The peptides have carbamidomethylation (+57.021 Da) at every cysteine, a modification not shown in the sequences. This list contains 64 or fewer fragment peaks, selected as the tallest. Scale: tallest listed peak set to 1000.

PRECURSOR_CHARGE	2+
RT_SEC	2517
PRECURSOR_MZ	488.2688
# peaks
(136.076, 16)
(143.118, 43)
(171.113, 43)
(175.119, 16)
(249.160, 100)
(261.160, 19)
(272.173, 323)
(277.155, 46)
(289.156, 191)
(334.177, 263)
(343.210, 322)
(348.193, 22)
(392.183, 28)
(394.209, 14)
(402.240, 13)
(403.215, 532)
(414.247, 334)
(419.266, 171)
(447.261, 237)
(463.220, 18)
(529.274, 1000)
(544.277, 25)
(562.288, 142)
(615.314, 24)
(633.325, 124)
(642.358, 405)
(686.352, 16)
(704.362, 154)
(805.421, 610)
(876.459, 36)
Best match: ISDFGLAPR
Est. probability: 0.75
Observed mass: 974.523 Da
Annotation: 175.119 (y1) | 272.173 (y2) | 343.210 (y3) | 463.220 (b4) | 633.325 (b6) | 704.362 (b7) | 615.314 (b6-H2O) | 686.352 (b7-H2O)

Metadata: The digestion used trypsin. Precursors were fragmented using CID; instrument: LTQ Orbitrap.